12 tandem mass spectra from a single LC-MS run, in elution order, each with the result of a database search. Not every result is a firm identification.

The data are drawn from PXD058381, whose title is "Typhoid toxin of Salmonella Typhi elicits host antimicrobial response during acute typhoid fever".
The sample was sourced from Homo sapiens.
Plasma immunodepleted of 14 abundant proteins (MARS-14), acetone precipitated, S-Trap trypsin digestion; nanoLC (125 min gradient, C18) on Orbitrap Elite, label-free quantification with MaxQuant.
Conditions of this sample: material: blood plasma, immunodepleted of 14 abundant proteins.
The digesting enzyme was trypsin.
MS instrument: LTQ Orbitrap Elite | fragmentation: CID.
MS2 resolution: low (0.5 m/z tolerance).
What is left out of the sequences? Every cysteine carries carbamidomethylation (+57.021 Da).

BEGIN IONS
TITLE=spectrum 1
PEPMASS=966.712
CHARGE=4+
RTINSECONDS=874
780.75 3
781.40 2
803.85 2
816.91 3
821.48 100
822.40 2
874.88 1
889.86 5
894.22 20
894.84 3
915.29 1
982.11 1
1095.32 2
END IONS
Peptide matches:
- RPQRATSN[Deamidated]VFAM[Oxidation]FDQSQIQEFKEAFNMIDQNR, 0.10
- RPQRATSNVFAM[Oxidation]FDQSQIQEFKEAFNMIDQN[Deamidated]R, 0.10
- RPQRATSNVFAM[Oxidation]FDQSQIQEFKEAFN[Deamidated]MIDQNR, 0.10
- R[Deamidated]PQRATSNVFAM[Oxidation]FDQSQIQEFKEAFNMIDQNR, 0.05
Neutral mass: 3862.819 Da
Fragment annotation, taking the likeliest candidate: 821.48 [y(13)++], 894.22 [b(8)-H2O]

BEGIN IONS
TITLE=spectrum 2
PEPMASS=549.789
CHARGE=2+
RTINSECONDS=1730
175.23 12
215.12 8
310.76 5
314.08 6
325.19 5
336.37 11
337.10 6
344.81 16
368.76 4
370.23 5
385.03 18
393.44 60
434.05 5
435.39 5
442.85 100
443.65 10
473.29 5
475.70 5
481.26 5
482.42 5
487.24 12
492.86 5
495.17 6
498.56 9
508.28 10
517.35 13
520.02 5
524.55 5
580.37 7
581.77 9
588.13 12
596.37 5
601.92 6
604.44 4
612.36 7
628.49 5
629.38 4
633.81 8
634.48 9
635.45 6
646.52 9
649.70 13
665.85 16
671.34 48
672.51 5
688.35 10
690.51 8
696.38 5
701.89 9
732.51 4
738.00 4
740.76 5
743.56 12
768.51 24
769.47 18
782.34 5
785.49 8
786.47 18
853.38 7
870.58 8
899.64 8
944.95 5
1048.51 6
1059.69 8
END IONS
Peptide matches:
- [Formyl]-GEVPPRYPR, 0.85
Neutral mass: 1097.563 Da
Fragment annotation: 175.23 [y(1)], 215.12 [b(2)], 314.08 [b(3)], 344.81 [y(5)++], 393.44 [y(6)++], 435.39 [y(3)], 442.85 [y(7)++], 508.28 [b(5)], 671.34 [y(5)-NH3], 672.51 [y(5)-NH3 iso1], 688.35 [y(5)], 768.51 [y(6)-NH3], 785.49 [y(6)]

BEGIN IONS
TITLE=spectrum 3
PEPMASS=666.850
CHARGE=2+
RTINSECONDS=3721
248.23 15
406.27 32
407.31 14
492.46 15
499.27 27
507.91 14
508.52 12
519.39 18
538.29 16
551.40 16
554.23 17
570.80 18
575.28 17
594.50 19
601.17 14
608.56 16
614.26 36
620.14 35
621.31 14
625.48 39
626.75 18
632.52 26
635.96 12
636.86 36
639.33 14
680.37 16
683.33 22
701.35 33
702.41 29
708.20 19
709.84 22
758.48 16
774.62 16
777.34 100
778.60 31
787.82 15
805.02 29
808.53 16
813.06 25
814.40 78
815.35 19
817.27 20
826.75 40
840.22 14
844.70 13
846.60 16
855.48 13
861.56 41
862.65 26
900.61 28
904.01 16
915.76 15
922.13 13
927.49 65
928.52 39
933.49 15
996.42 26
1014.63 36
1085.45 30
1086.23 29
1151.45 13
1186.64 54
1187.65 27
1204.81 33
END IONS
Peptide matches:
- [Formyl]-TWRNDLISATK, 0.80
Neutral mass: 1331.685 Da
Fragment annotation: 248.23 [y(2)], 406.27 [y(4)], 507.91 [b(8)++], 519.39 [y(5)], 632.52 [y(6)], 683.33 [b(5)-H2O], 701.35 [b(5)], 814.40 [b(6)], 815.35 [b(6) iso1], 861.56 [y(8)], 862.65 [y(8) iso1], 927.49 [b(7)], 928.52 [b(7) iso1], 1014.63 [b(8)], 1085.45 [b(9)], 1186.64 [b(10)], 1187.65 [b(10) iso1]

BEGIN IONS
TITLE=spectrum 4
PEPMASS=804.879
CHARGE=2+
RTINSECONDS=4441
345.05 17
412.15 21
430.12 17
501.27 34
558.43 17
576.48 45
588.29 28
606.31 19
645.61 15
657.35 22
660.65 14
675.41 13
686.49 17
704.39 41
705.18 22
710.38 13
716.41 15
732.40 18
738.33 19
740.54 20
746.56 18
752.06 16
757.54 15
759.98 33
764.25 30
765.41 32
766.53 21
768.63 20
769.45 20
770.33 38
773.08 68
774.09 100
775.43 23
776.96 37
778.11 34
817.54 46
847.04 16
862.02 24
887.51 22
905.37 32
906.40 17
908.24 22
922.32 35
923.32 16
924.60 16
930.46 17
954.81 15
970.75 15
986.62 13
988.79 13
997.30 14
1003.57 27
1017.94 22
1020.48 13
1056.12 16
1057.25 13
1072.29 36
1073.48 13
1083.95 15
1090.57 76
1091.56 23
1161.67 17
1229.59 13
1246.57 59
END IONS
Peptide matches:
- [Formyl]-SGSSTASWIQNVDTK, 0.50
- SGS[Formyl]STASWIQNVDTK, 0.15
- S[Formyl]GSSTASWIQNVDTK, 0.10
- SGSS[Formyl]TASWIQNVDTK, 0.05
Neutral mass: 1607.743 Da
Fragment annotation, taking the likeliest candidate: 430.12 [b(5)-H2O], 501.27 [b(6)-H2O], 576.48 [y(5)], 588.29 [b(7)-H2O], 606.31 [b(7)], 675.41 [y(12)++], 704.39 [y(6)], 817.54 [y(7)], 887.51 [b(9)-H2O], 905.37 [b(9)], 906.40 [b(9) iso1], 1003.57 [y(8)], 1090.57 [y(9)], 1091.56 [y(9) iso1], 1161.67 [y(10)], 1229.59 [b(12)-NH3], 1246.57 [b(12)]

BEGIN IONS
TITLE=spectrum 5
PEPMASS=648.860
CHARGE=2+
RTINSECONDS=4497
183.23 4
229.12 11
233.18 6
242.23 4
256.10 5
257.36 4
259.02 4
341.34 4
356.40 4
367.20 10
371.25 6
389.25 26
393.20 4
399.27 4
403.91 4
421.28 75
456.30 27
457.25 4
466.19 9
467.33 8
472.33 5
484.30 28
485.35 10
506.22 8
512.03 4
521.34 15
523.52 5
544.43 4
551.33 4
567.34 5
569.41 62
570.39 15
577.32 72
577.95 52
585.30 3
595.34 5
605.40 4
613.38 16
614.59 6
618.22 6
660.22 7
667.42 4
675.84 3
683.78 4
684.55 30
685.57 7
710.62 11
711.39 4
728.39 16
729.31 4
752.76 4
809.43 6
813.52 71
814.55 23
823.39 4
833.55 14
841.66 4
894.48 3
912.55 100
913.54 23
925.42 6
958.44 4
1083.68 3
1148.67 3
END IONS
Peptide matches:
- [Formyl]-DLKVEDIPLAR, 0.80
Neutral mass: 1295.705 Da
Fragment annotation: 229.12 [a(2) or y(2)-NH3], 341.34 [y(3)-H2O], 367.20 [b(3)-H2O], 421.28 [b(7)++], 456.30 [y(4)], 457.25 [y(4) iso1], 466.19 [b(4)-H2O], 484.30 [b(4)], 485.35 [b(4) iso1], 569.41 [y(5)], 570.39 [y(5) iso1], 577.32 [y(10)++], 595.34 [b(5)-H2O], 613.38 [b(5)], 667.42 [y(6)-NH3], 684.55 [y(6)], 685.57 [y(6) iso1], 728.39 [b(6)], 729.31 [b(6) iso1], 813.52 [y(7)], 814.55 [y(7) iso1], 823.39 [b(7)-H2O], 894.48 [y(8)-H2O], 912.55 [y(8)], 913.54 [y(8) iso1]

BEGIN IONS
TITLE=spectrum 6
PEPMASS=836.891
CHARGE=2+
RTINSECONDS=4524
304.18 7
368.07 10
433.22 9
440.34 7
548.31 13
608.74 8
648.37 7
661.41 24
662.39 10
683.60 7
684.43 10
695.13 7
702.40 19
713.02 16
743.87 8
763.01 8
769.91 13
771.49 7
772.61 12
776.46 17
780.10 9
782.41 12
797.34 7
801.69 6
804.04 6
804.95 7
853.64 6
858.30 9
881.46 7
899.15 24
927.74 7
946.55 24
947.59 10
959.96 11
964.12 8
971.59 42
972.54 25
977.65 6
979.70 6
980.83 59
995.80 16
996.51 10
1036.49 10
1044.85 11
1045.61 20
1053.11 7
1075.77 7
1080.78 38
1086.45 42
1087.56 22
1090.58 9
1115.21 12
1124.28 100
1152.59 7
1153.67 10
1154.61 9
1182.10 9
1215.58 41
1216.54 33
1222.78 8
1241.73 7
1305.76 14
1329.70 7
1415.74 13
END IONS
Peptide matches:
- [Formyl]-KTSLEDFYLDEER, 0.65
- KT[Formyl]SLEDFYLDEER, 0.20
Neutral mass: 1671.767 Da
Fragment annotation, taking the likeliest candidate: 304.18 [y(2)], 433.22 [y(3)], 440.34 [b(4)-H2O], 548.31 [y(4)], 661.41 [y(5)], 662.39 [y(5) iso1], 684.43 [b(6)-H2O], 702.40 [b(6)], 971.59 [y(7)], 972.54 [y(7) iso1], 1086.45 [y(8)], 1087.56 [y(8) iso1], 1215.58 [y(9)], 1216.54 [y(9) iso1], 1415.74 [y(11)]

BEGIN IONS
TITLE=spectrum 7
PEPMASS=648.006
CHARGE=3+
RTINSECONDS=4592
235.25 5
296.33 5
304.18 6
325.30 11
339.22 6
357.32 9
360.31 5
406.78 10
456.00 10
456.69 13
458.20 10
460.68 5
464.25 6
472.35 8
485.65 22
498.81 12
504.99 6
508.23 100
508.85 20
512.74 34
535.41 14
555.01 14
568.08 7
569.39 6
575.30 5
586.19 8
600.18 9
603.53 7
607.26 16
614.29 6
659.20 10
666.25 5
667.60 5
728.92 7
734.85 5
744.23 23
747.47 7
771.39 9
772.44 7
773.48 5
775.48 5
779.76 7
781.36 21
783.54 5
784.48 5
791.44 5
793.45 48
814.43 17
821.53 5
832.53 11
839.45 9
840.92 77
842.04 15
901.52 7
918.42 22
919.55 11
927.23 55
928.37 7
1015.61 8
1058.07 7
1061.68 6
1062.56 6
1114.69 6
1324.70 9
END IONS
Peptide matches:
- TCPKPDDLPFST[Formyl]VVPLK, 0.55
- TCPKPDDLPFS[Formyl]TVVPLK, 0.30
Neutral mass: 1940.996 Da
Fragment annotation, taking the likeliest candidate: 339.22 [y(3)-H2O], 357.32 [y(3)], 456.00 [y(4) or b(8)-NH3++], 464.25 [b(8)++], 508.23 [y(9)++], 512.74 [b(9)++], 586.19 [b(10)++], 666.25 [y(6)-H2O], 734.85 [b(13)-H2O++], 744.23 [b(13)++], 771.39 [y(7)], 793.45 [b(14)++], 814.43 [b(7)], 840.92 [y(15)++], 918.42 [y(8)], 919.55 [y(8) iso1], 927.23 [b(8)], 928.37 [b(8) iso1], 1015.61 [y(9)]

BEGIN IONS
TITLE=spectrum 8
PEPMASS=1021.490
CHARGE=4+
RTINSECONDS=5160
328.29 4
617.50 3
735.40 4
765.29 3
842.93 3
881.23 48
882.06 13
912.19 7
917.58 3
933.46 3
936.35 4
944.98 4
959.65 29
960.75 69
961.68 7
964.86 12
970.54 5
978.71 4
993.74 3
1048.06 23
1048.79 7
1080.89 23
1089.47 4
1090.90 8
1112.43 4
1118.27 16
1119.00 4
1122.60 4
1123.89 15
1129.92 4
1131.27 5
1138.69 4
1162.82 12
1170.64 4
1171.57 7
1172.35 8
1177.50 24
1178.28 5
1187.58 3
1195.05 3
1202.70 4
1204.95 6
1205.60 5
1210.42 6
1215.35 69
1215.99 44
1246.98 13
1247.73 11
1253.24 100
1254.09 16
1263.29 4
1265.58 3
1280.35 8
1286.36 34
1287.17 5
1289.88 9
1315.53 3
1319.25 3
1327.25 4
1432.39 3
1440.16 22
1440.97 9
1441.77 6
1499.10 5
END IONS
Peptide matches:
- NLVINCEVFDPQEHENINGVPPHLGHPFHWGGHER at M+1, 0.30
- NLVINCEVFDPQEHENIN[Deamidated]GVPPHLGHPFHWGGHER, 0.25
- NLVINCEVFDPQEHEN[Deamidated]INGVPPHLGHPFHWGGHER, 0.20
- N[Deamidated]LVINCEVFDPQEHENINGVPPHLGHPFHWGGHER, 0.05
Neutral mass: 4081.931 Da (M+1 peak)
Fragment annotation, taking the likeliest candidate: 881.23 [y(15)++], 1080.89 [y(28)+++], 1089.47 [b(9)], 1122.60 [y(9)], 1123.89 [y(29)+++], 1187.58 [b(10)-NH3], 1215.35 [y(31)+++], 1246.98 [y(32)-H2O+++ or y(32)-NH3+++], 1440.16 [y(25)++]

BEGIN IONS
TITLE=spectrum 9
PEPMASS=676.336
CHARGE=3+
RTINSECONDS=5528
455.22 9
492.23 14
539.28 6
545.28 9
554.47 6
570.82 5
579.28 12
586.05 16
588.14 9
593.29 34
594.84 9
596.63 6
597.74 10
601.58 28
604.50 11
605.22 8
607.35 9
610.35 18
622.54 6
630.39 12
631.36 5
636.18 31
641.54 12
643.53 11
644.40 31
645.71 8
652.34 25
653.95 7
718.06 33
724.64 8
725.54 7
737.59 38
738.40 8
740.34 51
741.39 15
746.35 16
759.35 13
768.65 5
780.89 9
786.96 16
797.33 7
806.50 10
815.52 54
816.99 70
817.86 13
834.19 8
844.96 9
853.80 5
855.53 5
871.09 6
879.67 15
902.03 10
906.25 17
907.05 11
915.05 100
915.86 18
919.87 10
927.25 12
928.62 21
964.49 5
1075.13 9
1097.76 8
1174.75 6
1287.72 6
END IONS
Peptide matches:
- VVAQGVGIPEDSIFTMADR + a sodium ion in place of a proton (+21.982 Da) (site open), 0.90
Neutral mass: 2025.986 Da
Fragment annotation: 455.22 [b(5)], 492.23 [y(4)], 539.28 [y(9)++], 554.47 [b(6)], 588.14 [b(12)++], 593.29 [y(5)], 644.40 [b(13)++], 652.34 [y(11)++], 718.06 [b(14)++], 724.64 [b(8)], 737.59 [y(13)++], 740.34 [y(6)], 741.39 [y(6) iso1], 759.35 [b(15)-H2O++], 768.65 [b(15)++], 786.96 [y(14)++], 806.50 [y(15)-H2O++], 815.52 [y(15)++], 834.19 [b(16)++], 879.67 [y(16)++], 915.05 [y(17)++], 927.25 [b(18)++], 964.49 [y(18)++], 1174.75 [b(12)], 1287.72 [b(13)]

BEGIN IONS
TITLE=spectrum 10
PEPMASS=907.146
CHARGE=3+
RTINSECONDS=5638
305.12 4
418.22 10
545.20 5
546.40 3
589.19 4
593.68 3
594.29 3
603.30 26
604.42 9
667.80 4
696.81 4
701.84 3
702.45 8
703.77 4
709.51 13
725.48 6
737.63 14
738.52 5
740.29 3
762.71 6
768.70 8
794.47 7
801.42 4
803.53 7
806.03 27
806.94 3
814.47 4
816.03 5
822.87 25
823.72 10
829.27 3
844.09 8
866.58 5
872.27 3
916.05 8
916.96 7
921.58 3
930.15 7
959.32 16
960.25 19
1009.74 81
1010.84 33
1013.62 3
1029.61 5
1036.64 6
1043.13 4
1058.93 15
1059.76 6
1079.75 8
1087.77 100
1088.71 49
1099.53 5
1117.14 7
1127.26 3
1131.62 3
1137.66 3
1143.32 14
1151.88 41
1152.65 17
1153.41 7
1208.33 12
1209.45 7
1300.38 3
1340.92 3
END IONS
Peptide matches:
- [Formyl]-YILQGVTSWGLGCARPNKPGVYVR, 0.40
Neutral mass: 2718.416 Da
Fragment annotation: 305.12 [b(2)], 418.22 [b(3)], 603.30 [b(5)], 604.42 [b(5) iso1], 702.45 [b(6)], 737.63 [y(13)++], 801.42 [y(7)-NH3], 803.53 [b(7)], 806.03 [y(22)+++], 822.87 [y(15)++], 959.32 [y(17)++], 1009.74 [y(18)++], 1029.61 [y(9)], 1058.93 [y(19)++], 1087.77 [y(20)++], 1151.88 [y(21)++], 1208.33 [y(22)++]

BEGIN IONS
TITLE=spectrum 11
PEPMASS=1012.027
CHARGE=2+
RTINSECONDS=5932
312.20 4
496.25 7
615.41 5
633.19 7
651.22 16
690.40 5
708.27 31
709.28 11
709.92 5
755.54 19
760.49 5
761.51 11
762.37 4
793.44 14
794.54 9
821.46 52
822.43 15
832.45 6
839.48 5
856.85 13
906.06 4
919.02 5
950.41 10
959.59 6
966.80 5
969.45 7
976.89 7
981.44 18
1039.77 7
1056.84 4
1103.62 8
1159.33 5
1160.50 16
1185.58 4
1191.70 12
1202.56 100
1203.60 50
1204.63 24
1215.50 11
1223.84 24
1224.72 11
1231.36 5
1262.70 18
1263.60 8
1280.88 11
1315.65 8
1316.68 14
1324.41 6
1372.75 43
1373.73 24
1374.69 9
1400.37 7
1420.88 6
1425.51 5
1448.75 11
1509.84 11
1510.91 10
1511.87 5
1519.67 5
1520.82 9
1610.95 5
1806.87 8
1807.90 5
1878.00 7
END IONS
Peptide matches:
- [Formyl]-LAVTTHGLPCLAWASAQAK, 0.80
Neutral mass: 2022.039 Da
Fragment annotation: 312.20 [b(3)], 496.25 [b(5)-H2O], 633.19 [b(6)-H2O], 651.22 [b(6)], 690.40 [b(7)-H2O], 708.27 [b(7)], 709.28 [b(7) iso1], 755.54 [y(14)++], 760.49 [b(14)++], 761.51 [y(7)], 762.37 [y(7) iso1], 793.44 [a(8)], 821.46 [b(8)], 822.43 [b(8) iso1], 832.45 [y(8)], 839.48 [b(16)++], 856.85 [y(16)++], 906.06 [y(17)++], 1185.58 [y(11)-NH3], 1191.70 [b(11)], 1202.56 [y(11)], 1203.60 [y(11) iso1], 1262.70 [b(12)], 1263.60 [b(12) iso1], 1315.65 [y(12)], 1372.75 [y(13)], 1373.73 [y(13) iso1], 1420.88 [a(13)], 1448.75 [b(13)], 1509.84 [y(14)], 1510.91 [y(14) iso1], 1519.67 [b(14)], 1610.95 [y(15)]

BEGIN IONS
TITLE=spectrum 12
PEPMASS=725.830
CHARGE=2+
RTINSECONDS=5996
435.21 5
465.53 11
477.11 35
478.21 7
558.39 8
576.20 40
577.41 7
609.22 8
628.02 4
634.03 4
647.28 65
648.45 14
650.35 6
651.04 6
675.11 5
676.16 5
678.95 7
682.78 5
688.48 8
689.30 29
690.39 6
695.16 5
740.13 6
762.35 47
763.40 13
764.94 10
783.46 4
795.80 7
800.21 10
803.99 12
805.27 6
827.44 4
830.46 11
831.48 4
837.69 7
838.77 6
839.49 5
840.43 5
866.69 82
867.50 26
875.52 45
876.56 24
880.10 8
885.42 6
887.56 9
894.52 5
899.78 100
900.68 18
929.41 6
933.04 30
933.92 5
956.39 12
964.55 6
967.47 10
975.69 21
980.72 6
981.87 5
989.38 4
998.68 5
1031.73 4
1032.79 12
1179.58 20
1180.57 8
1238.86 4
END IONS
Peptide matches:
- [Formyl]-FEDGVLDPDYPR, 0.85
Neutral mass: 1449.645 Da
Fragment annotation: 435.21 [y(3)], 477.11 [b(4)], 478.21 [b(4) iso1], 576.20 [b(5)], 647.28 [y(5)], 648.45 [y(5) iso1], 689.30 [b(6)], 690.39 [b(6) iso1], 762.35 [y(6)], 763.40 [y(6) iso1], 875.52 [y(7)], 876.56 [y(7) iso1], 956.39 [y(8)-H2O], 1179.58 [b(10)], 1180.57 [b(10) iso1]